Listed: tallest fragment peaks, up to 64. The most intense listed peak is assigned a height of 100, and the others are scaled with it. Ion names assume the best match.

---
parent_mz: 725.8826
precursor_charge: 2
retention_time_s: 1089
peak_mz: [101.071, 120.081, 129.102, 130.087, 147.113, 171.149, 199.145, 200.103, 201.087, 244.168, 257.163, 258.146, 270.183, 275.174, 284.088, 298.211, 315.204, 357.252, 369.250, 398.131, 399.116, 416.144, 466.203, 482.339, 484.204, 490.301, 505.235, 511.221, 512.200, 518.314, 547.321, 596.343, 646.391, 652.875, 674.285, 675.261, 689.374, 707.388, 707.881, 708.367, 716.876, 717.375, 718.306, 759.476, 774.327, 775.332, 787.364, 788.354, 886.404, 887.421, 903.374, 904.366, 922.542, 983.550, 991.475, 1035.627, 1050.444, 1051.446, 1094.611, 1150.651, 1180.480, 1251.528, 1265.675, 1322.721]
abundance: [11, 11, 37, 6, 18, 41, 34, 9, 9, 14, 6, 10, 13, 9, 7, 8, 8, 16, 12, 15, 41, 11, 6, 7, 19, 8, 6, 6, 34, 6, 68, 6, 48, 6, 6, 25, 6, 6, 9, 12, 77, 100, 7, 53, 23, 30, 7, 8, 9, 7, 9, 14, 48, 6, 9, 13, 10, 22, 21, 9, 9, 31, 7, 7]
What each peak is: a1 (101.071), y1-H2O (129.102), y1-NH3 (130.087), y1 (147.113), y2-H2O (257.163), y2-NH3 (258.146), y2 (275.174), b3-NH3 (284.088), b4-H2O (398.131), b4-NH3 (399.116), b4 (416.144), y4 (490.301), b5-H2O (511.221), b5-NH3 (512.200), y9²⁺ (518.314), y5 (547.321), y6 (646.391), b6-H2O (674.285), b6-NH3 (675.261), parent-H2O²⁺ (716.876), parent-NH3²⁺ (717.375), y7 (759.476), b7-H2O (787.364), b7-NH3 (788.354), b8-NH3 (887.421), y8 (922.542), y9 (1035.627), y10 (1150.651), y11 (1265.675)
Best match: QGDDLYLVGSKQK
Conf.: very high, 99%
Not ruled out: none found
PTMs: none | Monoisotopic mass: 1449.7464 Da | Mass error: +3.0 ppm | Intensity explained: 60% | Bonds covered: 10 of 12 | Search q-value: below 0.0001 | Protein: Elongation factor 2 (fusA, Q6LXI2) | Organism: Methanococcus maripaludis
Probably mixed in: VVAEFEGPDNDEK (2+), giving b2 (199.145), b3 (270.183), y7 (774.327), y8 (903.374), y9 (1050.444)

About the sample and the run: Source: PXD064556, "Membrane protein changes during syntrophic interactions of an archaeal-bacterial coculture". The study's record names Nitratidesulfovibrio vulgaris str. Hildenborough and Methanococcus maripaludis S2. The sample: treatment: monoculture; material: whole cells; medium: CCMA medium, anaerobic, 37 °C; time: stationary phase. The proteins were cleaved with trypsin. The instrument in this experiment was Orbitrap Exploris 480; ions were fragmented by HCD.